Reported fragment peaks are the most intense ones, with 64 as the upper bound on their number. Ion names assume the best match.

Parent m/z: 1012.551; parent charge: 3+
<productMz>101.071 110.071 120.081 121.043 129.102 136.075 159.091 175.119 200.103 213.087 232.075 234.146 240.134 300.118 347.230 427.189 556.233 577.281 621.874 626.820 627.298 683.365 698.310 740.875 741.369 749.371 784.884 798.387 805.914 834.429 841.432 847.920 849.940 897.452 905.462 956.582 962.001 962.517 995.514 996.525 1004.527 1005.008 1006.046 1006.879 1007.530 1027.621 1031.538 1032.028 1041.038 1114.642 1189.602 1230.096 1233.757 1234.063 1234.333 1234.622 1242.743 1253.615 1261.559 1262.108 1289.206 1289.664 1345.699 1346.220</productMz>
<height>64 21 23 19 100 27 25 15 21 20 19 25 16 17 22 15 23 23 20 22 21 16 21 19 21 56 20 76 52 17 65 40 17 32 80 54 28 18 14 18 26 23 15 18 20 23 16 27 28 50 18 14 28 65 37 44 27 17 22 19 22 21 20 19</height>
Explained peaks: 101.071 [imm. Q], 110.071 [imm. H], 129.102 [y1-H2O], 234.146 [y2], 347.230 [y3], 577.281 [b10²⁺], 621.874 [y12²⁺], 626.820 [b11²⁺], 683.365 [b12²⁺], 740.875 [b13²⁺], 798.387 [b14²⁺], 847.920 [b15²⁺], 897.452 [b16²⁺], 956.582 [y9], 996.525 [b18-NH3²⁺], 1005.008 [b18²⁺], 1006.879 [p-NH3³⁺], 1027.621 [y10], 1031.538 [b19-H2O²⁺], 1032.028 [b19-NH3²⁺], 1114.642 [y11], 1234.622 [b11-H2O], 1242.743 [y12]
Leading candidate: MQLGHDRMAIVLDDVVKSAPTVQAILSK
Assignment confidence: 90%
Next best: none close
Modified residues: none
Elemental formula: C132H227N37O40S2
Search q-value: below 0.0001
Protein match: Multifunctional fusion protein (secD, B2UL50)
Residues: 243-270
Species: Akkermansia muciniphila
Measured neutral mass: 3034.631 Da

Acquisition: organism=Akkermansia muciniphila ATCC BAA-835. Cleavage enzyme: trypsin. Instrument used: Orbitrap Exploris 480. Fragmentation used: HCD.